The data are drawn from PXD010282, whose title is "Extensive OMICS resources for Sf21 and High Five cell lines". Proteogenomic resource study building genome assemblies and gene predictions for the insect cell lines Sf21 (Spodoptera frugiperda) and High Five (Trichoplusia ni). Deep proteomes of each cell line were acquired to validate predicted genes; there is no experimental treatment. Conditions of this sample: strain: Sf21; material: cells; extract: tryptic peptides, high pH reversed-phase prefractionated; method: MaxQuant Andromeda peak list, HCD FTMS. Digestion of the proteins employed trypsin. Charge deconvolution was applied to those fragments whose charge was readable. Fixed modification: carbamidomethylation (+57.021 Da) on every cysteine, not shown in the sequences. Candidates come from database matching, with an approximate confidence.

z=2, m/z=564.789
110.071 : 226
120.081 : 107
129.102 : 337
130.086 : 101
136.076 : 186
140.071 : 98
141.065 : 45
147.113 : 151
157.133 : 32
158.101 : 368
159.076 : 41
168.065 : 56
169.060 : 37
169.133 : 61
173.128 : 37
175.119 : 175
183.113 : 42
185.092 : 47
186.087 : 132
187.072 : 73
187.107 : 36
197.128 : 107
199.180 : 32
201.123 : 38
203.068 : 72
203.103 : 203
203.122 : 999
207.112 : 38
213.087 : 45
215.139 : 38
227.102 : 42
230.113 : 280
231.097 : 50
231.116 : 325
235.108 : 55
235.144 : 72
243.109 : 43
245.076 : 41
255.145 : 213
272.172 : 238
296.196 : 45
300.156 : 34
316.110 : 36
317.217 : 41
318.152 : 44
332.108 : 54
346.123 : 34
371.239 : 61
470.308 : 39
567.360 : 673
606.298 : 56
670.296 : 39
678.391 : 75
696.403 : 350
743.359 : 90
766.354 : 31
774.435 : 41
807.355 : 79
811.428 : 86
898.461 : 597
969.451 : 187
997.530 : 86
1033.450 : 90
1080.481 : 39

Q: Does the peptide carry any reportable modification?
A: No, nothing to report.

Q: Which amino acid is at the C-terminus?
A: It is arginine (R).

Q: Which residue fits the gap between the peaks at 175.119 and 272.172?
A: The gap amounts to 97.053; the matching residue is proline (P) at residue mass 97.053.

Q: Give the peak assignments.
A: 203.122 [a2], 567.360 [y5], 898.461 [y8], 696.403 [y6], 231.116 [b2], 272.172 [y2], 255.145 [y2-17], 175.119 [y1], 197.128 [int PV], 997.530 [y9], 811.428 [y7], 678.391 [y6-18], 203.068 [int SD], 169.133 [int PV-28], 371.239 [y3], 332.108 [int SDE], 296.196 [int PVV], 227.102 [int EP], 245.076 [int DE], 470.308 [y4], 187.107 [int VS]

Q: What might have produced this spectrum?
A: MVSDEPVVPR - 99%

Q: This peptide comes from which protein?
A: Intermembrane lipid transfer protein Vps13 (LOC118268319, A0A9R0EA62, Spodoptera frugiperda), residues 2719 to 2728 (shared; other genes: 1).

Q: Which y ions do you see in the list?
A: y1, y2, y3, y4, y5, y6, y7, y8 and y9.